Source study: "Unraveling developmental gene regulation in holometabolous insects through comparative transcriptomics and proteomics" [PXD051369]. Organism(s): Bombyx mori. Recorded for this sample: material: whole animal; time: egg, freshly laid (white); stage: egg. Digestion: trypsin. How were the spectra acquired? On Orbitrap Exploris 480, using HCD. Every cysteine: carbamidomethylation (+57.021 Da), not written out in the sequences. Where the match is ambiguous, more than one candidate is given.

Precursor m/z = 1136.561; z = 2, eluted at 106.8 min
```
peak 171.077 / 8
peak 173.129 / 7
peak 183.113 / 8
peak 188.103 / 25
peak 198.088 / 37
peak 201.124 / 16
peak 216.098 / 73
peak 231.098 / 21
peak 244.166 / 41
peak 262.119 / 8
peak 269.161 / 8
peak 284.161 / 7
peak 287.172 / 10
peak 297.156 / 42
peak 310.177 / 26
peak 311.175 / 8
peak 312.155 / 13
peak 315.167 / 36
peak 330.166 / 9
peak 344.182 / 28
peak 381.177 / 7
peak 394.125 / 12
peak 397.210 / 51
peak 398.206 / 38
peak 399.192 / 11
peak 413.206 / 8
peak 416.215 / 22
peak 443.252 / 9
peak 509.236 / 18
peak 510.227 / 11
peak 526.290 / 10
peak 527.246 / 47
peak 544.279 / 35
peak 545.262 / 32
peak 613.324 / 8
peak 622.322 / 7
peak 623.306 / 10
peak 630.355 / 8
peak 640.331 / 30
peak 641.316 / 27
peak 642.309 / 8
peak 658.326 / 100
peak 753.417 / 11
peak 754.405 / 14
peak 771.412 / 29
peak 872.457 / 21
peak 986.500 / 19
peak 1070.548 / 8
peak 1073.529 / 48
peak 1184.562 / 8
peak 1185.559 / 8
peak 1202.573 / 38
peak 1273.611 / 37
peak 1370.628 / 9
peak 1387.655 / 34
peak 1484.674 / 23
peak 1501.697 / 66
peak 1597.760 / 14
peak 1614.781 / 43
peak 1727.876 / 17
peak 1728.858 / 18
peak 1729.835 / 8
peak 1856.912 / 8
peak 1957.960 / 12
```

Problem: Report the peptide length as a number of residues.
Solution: Its length is 20 residues.

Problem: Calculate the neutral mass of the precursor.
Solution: From (m/z − 1.00728) × 2 we get 2271.107 Da.

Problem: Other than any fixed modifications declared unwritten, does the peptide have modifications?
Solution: No, there is none to report.

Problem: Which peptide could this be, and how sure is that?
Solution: NTVTELLNNAESNTINFSYK (firm, 99%)

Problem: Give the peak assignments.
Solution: y2 = 310.177, y3 = 397.210, y4 = 544.279, y5 = 658.326, y7 = 872.457, y8 = 986.500, y9 = 1073.529, y10 = 1202.573, y11 = 1273.611, y12 = 1387.655, y15 = 1727.876, y16 = 1856.912, y17 = 1957.960, b2 = 216.098, b3 = 315.167, b4 = 416.215, b5 = 545.262, b10 = 1070.548, b16 = 1728.858, y10-H2O = 1184.562, y10-NH3 = 1185.559, y12-NH3 = 1370.628, b2-H2O = 198.088, b3-H2O = 297.156, b4-H2O = 398.206, b4-NH3 = 399.192, b5-H2O = 527.246, b6-H2O = 640.331, b6-NH3 = 641.316, b7-H2O = 753.417, b7-NH3 = 754.405, b15-NH3 = 1597.760, a2 = 188.103, a3 = 287.172, internal TV-CO = 173.129, internal TV-H2O = 183.113, internal TV = 201.124, internal TE = 231.098, internal NF = 262.119, internal VTE-H2O = 312.155, internal VTE = 330.166, internal TEL = 344.182, internal VTEL = 443.252

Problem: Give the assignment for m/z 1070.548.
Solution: The ion observed at m/z 1070.548 is b10. It represents the first 10 residues (NTVTELLNNA), charge 1+.

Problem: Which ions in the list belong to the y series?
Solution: y2, y3, y4, y5, y7, y8, y9, y10, y11, y12, y15, y16 and y17.

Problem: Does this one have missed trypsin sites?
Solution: There are none.